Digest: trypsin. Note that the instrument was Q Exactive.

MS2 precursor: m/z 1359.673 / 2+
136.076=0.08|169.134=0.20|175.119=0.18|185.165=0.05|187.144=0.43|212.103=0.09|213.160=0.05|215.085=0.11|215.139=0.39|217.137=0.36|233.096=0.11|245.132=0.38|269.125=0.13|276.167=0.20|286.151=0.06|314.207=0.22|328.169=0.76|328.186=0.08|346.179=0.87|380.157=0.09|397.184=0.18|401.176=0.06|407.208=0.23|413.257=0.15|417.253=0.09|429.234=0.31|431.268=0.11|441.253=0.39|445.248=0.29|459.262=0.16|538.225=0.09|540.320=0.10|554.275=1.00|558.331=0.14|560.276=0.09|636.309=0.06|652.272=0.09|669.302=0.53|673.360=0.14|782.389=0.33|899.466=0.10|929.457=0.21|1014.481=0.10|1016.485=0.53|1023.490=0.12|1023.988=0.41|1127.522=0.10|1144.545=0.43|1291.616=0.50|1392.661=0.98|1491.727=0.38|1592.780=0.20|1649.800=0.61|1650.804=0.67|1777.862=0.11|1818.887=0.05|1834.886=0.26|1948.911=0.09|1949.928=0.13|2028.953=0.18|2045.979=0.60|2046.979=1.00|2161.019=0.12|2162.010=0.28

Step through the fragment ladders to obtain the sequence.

At charge 2+, a precursor m/z of 1359.673 gives a neutral mass of 2717.331 Da.

y ions read from the C-terminal end; the starting point is water plus a proton (19.018):
y1 175.119: +156.101 = R
y2 276.167: +101.048 = T
y3 407.208: +131.041 = M
y4 554.275: +147.067 = F
y5 669.302: +115.027 = D
y6 782.389: +113.087 = L/I
y7 929.457: +147.068 = F
y8 1016.485: +87.028 = S
y9 1144.545: +128.060 = Q
y10 1291.616: +147.071 = F
y11 1392.661: +101.045 = T
y12 1491.727: +99.066 = V
y13 1592.780: +101.053 = T
y14 1649.800: +57.020 = G
y15 1777.862: +128.062 = Q
y16 1834.886: +57.024 = G
y17 1948.911: +114.025 = N
y18 2045.979: +97.068 = P
y19 2161.019: +115.040 = D
Subtracting the last y ion from MH+: 557.32 = a gap that this step does not resolve

b series from the N-terminal end, starting value H+ (1.007):
b2 245.132: +244.125 = possibly F + P, or L/I + M
b3 346.179: +101.047 = T
b4 459.262: +113.083 = L/I
b5 558.331: +99.069 = V
b6 673.360: +115.029 = D

From these steps alone: {244.125}TLVDPNGQGTVTFQSFLDFMTR. Each L may be isoleucine.

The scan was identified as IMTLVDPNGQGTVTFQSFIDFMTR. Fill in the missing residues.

Gap 244.125 -> IM (244.125)
Peptide mass: 2717.319 Da (calculated).

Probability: 0.99
Interpreted peaks:
175.119 y1
185.165 LV-CO internal
187.144 TL-CO internal
212.103 PN internal
213.160 LV internal
215.085 MT-H2O internal
215.139 TL internal
217.137 a2
233.096 MT internal
245.132 b2
269.125 PNG internal
276.167 y2
314.207 TLV internal
328.169 b3-H2O
328.186 LVD internal
346.179 b3
397.184 PNGQ internal
407.208 y3
429.234 TLVD internal
431.268 a4
441.253 b4-H2O
445.248 MTLV internal
459.262 b4
540.320 b5-H2O
554.275 y4
558.331 b5
652.272 y5-NH3
669.302 y5
673.360 b6
782.389 y6
929.457 y7
1014.481 y18-H2O^2
1016.485 y8
1023.490 y18^2
1127.522 y9-NH3
1144.545 y9
1291.616 y10
1392.661 y11
1491.727 y12
1592.780 y13
1649.800 y14
1650.804 y14+i
1777.862 y15
1834.886 y16
1948.911 y17
1949.928 y17+i
2028.953 y18-NH3
2045.979 y18
2046.979 y18+i
2161.019 y19
2162.010 y19+i